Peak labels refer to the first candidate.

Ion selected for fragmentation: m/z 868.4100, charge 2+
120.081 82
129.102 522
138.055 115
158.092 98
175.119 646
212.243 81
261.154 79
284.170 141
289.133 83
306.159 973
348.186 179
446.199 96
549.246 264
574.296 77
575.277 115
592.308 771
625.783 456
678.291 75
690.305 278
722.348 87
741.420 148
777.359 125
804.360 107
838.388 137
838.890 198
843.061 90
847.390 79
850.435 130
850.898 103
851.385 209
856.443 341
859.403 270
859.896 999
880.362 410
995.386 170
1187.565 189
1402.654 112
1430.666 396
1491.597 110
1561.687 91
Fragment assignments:
175.119  y1
306.159  y2
549.246  y4
678.291  y5
880.362  y7
995.386  y8
625.783  y10++
690.305  y11++
804.360  y13++
741.420  b6
856.443  b7
1187.565  b10
1430.666  b12
1561.687  b13
158.092  y1-NH3
289.133  y2-NH3
1491.597  y12-NH3
1402.654  a12
859.403  precursor-H2O++
859.896  precursor-NH3++
Top candidate: KVEEVRDAMENEMR [99%]
Modified residues: none
Formula: C69H118N22O26S2
Cleavages seen: 9 of 13
Measured neutral mass: 1734.805 Da

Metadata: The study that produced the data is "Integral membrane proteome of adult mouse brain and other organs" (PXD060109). The sample originates from Mus musculus. Proteolysis was carried out with trypsin.